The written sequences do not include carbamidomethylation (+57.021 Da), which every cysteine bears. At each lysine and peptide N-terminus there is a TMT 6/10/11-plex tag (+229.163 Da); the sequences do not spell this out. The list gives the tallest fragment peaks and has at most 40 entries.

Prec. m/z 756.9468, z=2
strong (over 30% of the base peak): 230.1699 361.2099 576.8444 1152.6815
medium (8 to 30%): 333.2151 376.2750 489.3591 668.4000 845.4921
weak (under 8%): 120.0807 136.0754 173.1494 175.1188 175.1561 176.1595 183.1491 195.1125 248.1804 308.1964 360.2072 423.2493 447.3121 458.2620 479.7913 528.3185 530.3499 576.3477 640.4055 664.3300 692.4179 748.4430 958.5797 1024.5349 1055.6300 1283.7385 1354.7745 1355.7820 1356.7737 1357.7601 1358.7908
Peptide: MPPLPGSDLK 99%
PTMs: only the fixed ones | Molecular formula: C63[13C]8H119N13[15N]2O18S | Calculated mass: 1511.8787 Da | Mass error: +0.2 ppm | Explained intensity: 86% | Bond coverage: 7 of 9 | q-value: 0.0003
Peak labels:
376.2750  y1
489.3591  y2
748.4430  y5
845.4921  y6
423.2493  y6++
958.5797  y7
479.7913  y7++
1055.6300  y8
528.3185  y8++
1152.6815  y9
576.8444  y9++
361.2099  b1
458.2620  b2
668.4000  b4
1024.5349  b8
333.2151  a1
640.4055  a4
195.1125  int. PP
308.1964  int. PPL
230.1699  intact tag

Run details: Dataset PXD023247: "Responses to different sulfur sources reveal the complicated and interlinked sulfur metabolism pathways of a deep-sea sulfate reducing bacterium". The biological material was derived from Oceanidesulfovibrio marinus. Experimental condition: run type: fraction series; strain: CS1; material: cells. The protein sample was treated with trypsin for digestion. The peptide ions were fragmented by HCD; the mass spectrometer was Q Exactive Plus.